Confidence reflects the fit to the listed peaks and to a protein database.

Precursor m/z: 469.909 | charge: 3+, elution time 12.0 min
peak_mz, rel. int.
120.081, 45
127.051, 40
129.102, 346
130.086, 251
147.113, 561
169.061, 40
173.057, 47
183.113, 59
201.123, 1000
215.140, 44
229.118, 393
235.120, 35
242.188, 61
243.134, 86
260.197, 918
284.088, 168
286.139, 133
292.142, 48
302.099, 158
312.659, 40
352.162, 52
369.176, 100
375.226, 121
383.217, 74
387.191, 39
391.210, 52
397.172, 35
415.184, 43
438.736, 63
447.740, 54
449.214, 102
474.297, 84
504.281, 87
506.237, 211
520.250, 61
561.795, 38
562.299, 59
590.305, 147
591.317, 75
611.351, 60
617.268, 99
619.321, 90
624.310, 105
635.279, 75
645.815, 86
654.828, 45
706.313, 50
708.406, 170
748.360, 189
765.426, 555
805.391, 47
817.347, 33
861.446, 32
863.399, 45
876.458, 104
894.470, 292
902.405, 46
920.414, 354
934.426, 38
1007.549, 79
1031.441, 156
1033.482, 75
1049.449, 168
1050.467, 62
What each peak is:
147.113	y1 +K
260.197	y2 +I
375.226	y3 +D
474.297	y4 +V
611.351	y5 +H
708.406	y6 +P
765.426	y7 +G
383.217	y7^2
894.470	y8 +E
447.740	y8^2
1007.549	y9 +L
504.281	y9^2
561.795	y10^2 +D
590.305	y11^2 +G
654.828	y12^2 +E
229.118	b2 +VE
286.139	b3 +G
934.426	b9
129.102	y1-H2O
130.086	y1-NH3
242.188	y2-H2O
876.458	y8-H2O
438.736	y8-H2O^2
645.815	y12-H2O^2
201.123	a2
173.057	internal GD
215.140	internal LE-CO
235.120	internal PH
243.134	internal LE
284.088	internal EGD-H2O
292.142	internal GPH
302.099	internal EGD
352.162	internal HVD
391.210	internal GPHV
415.184	internal EGDL
449.214	internal PHVD
562.299	internal PHVDI
Assignment: VEGDLEGPHVDIK
Confidence: very high, 99%
Modified residues: none
Molecular formula: C61H98N16O22
Calculated monoisotopic mass: 1406.7042 Da
Bonds covered: 12 of 12
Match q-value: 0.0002
Observed mass: 1406.705 Da

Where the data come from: Conditions of this sample: strain: H9c2. The sample was digested using trypsin. Fragment ions were generated by HCD.